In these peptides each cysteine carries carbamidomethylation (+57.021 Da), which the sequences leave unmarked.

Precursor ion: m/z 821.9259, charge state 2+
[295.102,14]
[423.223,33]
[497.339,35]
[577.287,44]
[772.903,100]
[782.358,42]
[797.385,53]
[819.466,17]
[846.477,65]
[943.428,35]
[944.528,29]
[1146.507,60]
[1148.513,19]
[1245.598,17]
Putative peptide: VGLKVDAYPNYEFK [fairly high]
Calculated mass: 1641.8403 Da
Intensity explained: 53%
Bonds covered: 4 of 13
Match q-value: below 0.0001
Neutral mass: 1641.837 Da
Identified fragments:
846.477 → b8
1146.507 → y9
797.385 → y6
943.428 → y7-NH3
497.339 → b5
423.223 → y3
1245.598 → y10

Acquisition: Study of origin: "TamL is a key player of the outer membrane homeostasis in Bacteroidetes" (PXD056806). Sample: Flavobacterium johnsoniae. Outer membrane or OMV proteins digested by FASP with trypsin; nanoLC (C18 Aurora 25 cm, 60 min gradient) on timsTOF Pro with DDA-PASEF. Sample details: medium: CYE medium. The peptides result from digestion with trypsin. The instrument in this experiment was timsTOF Pro.